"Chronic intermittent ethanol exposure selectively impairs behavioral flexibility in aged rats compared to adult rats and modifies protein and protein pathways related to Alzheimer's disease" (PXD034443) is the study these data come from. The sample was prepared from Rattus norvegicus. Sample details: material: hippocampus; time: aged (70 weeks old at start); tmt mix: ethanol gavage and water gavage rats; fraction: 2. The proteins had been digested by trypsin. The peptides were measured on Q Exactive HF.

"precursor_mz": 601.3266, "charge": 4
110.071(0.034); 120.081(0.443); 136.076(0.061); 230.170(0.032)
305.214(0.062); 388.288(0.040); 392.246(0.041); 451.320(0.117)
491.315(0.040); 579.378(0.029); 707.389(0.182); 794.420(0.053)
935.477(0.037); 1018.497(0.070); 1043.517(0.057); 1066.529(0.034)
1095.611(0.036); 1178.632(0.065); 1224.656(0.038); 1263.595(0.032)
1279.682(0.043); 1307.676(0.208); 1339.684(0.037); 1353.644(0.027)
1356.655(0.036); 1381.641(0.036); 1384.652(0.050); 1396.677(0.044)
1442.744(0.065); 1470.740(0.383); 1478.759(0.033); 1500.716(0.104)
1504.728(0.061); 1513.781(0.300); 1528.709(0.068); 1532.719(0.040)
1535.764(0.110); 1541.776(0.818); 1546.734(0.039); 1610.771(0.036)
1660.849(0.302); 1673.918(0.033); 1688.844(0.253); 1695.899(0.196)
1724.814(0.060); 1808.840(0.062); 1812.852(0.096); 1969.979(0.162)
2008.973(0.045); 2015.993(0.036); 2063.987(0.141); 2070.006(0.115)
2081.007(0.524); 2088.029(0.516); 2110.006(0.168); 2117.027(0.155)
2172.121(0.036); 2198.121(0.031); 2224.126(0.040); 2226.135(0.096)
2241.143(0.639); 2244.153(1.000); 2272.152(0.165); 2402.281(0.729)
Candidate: none found
Precursor neutral mass: 2401.277 Da